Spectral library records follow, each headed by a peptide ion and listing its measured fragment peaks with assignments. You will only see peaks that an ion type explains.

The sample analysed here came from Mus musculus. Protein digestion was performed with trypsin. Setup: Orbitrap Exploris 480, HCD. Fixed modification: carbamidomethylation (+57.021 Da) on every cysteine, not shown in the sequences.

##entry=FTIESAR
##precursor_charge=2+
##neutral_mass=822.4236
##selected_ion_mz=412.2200
ProductMz	Int.	assignment
120.081	100.00	F immonium
158.093	3.37	y1-NH3
175.119	11.34	y1
187.145	9.47	internal TI-CO
197.129	3.03	internal TI-H2O
215.139	5.24	internal TI
221.129	39.14	a2
231.116	8.58	b2-H2O
243.135	1.78	internal IE
249.124	15.70	b2
288.162	2.90	y5^2+
316.164	3.66	y3-NH3
333.188	17.22	y3
344.197	3.77	b3-H2O
403.217	4.93	p-H2O^2+
444.221	3.89	y4-H2O
462.232	49.02	y4
558.292	2.11	y5-NH3
575.316	86.72	y5
658.354	5.21	y6-H2O
676.363	45.73	y6
Confidence in the match: 0.99

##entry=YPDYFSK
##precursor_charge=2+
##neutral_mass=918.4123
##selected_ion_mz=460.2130
ProductMz	Int.	assignment
120.081	21.24	F immonium
129.102	29.16	y1-H2O
130.086	13.10	y1-NH3
136.076	100.00	Y immonium
147.113	19.35	y1
233.127	4.97	a2
234.144	9.75	y2
376.151	11.11	b3
378.682	46.13	y6^2+
381.210	6.46	y3
523.215	4.54	internal PDYF
544.276	11.38	y4
659.305	28.63	y5
756.358	46.86	y6
Confidence in the match: 0.99

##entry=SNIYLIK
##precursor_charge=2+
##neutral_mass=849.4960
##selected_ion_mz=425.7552
ProductMz	Int.	assignment
129.102	81.84	y1-H2O
130.086	40.31	y1-NH3
136.076	33.68	Y immonium
147.113	90.65	y1
174.087	12.80	a2
185.057	22.25	b2-NH3
202.083	100.00	b2
242.186	16.40	y2-H2O
260.197	52.32	y2
315.169	11.82	b3
373.280	42.59	y3
390.237	21.45	internal IYL
461.204	11.96	b4-NH3
536.346	72.49	y4
574.286	8.12	b5-NH3
649.431	56.50	y5
746.448	15.97	y6-NH3
763.468	16.22	y6
Confidence in the match: 0.99

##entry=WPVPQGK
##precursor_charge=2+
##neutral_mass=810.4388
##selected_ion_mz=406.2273
ProductMz	Int.	assignment
129.102	16.94	y1-H2O
130.086	7.54	y1-NH3
147.113	11.12	y1
159.092	71.67	W immonium
187.108	4.50	y2-NH3
204.134	7.97	y2
313.187	15.33	y6^2+
355.211	13.17	a3
397.714	18.51	p-NH3^2+
411.234	6.32	y4-H2O
429.246	100.00	y4
528.318	16.00	y5
625.368	67.65	y6
Confidence in the match: 0.98

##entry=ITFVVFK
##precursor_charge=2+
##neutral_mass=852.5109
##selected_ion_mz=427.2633
ProductMz	Int.	assignment
120.081	41.33	F immonium
129.102	30.88	y1-H2O
130.087	15.34	y1-NH3
147.113	23.60	y1
187.144	73.78	a2
197.128	12.81	b2-H2O
215.139	32.74	b2
219.149	15.95	internal FV-CO
247.145	22.62	internal FV
249.123	22.31	internal TF
276.171	18.33	y2-H2O
294.182	77.64	y2
346.213	16.63	internal FVV
348.192	27.69	internal TFV
393.250	50.10	y3
492.318	32.37	y4
639.387	90.38	y5
740.436	100.00	y6
Confidence in the match: 0.99